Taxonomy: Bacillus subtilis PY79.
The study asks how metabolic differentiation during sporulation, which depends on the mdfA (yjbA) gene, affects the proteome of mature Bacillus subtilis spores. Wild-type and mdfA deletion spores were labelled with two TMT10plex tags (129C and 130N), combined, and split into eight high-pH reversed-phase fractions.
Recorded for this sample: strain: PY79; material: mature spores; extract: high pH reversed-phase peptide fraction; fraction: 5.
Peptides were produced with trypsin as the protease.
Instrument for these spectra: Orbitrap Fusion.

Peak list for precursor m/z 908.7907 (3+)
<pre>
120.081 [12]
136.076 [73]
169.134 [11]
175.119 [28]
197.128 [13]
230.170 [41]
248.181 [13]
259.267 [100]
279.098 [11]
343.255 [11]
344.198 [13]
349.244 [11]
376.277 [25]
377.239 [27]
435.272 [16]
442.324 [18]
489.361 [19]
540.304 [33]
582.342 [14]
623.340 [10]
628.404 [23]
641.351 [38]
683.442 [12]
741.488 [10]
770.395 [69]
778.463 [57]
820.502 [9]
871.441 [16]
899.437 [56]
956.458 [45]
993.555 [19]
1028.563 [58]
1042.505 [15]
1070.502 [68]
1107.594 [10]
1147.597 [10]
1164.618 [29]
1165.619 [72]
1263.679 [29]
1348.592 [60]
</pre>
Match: [TMT6plex]-FYTEEGNYDIVGNNTPVFFIR
Posterior probability: 99%
Chemical formula: C124[13C]4H183N28[15N]O37; Theoretical neutral mass: 2723.3434 Da; Matched intensity: 69%; Protein: Vegetative catalase (katA, P26901); Location: 115-135; Organism: Bacillus subtilis
Annotated peaks:
mz,ion
175.119,y1
435.272,y3
582.342,y4
778.463,y6
993.555,y8
1107.594,y9
1164.618,y10
1263.679,y11
1042.505,y18²⁺
377.239,b1
540.304,b2
641.351,b3
770.395,b4
899.437,b5
956.458,b6
1070.502,b7
1348.592,b9
1147.597,y10-NH3
623.340,b3-H2O
349.244,a1
871.441,a5
169.134,internal-PV-CO
197.128,internal-PV
279.098,internal-YD
344.198,internal-PVF
120.081,Imm-F
136.076,Imm-Y
230.170,intact tag